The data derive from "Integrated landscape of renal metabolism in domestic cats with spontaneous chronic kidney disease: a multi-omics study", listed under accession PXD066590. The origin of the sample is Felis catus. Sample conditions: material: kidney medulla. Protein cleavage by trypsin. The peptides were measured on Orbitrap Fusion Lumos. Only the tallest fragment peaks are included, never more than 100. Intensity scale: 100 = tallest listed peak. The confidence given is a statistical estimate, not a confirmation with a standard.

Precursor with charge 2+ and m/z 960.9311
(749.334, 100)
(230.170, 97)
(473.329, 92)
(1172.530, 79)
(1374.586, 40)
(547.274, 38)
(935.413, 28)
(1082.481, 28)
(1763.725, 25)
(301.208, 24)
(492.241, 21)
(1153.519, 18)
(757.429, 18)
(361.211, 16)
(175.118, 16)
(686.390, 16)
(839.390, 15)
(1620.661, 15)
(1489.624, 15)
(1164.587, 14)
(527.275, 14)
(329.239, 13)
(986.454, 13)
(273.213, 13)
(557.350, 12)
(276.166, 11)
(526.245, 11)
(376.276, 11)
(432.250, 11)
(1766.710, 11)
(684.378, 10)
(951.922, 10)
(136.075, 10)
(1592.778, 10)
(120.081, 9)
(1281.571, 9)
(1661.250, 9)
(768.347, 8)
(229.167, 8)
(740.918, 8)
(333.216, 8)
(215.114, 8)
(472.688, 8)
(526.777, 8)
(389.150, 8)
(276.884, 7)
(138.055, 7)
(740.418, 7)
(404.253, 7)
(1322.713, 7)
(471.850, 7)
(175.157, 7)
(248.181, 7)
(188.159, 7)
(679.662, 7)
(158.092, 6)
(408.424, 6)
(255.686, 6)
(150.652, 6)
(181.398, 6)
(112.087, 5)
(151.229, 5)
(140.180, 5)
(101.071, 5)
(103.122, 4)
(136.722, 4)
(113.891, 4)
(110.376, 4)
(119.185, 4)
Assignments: 175.118 y1 +R; 526.245 y4 +YMG; 768.347 y6 +QN; 839.390 y7 +A; 986.454 y8 +F; 1172.530 y9 +W; 1374.586 y11 +SD; 1489.624 y12 +D; 1620.661 y13 +M; 301.208 b1 +[TMT6plex]-A; 432.250 b2 +M; 547.274 b3 +D; 749.334 b5 +SD; 935.413 b6 +W; 1082.481 b7 +F; 1153.519 b8 +A; 1281.571 b9 +Q; 158.092 y1-NH3; 215.114 y2-NH3; 273.213 a1; 404.253 a2; 951.922 prec-H2O++; 101.071 Imm-Q; 112.087 Imm-R-NH3; 120.081 Imm-F; 136.075 Imm-Y; 230.170 intact tag
Proposed sequence: [TMT6plex]-AMDSDWFAQNYMGR (confidence 99%)
PTMs: a TMT 6/10/11-plex tag on the N-terminus
Elemental formula: C81[13C]4H122N21[15N]O25S2
Calculated mass: 1919.8497 Da
Matched intensity: 58%
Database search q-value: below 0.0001
Neutral mass: 1919.848 Da
Residues the ladder does not order: S4-D5, Y11-G13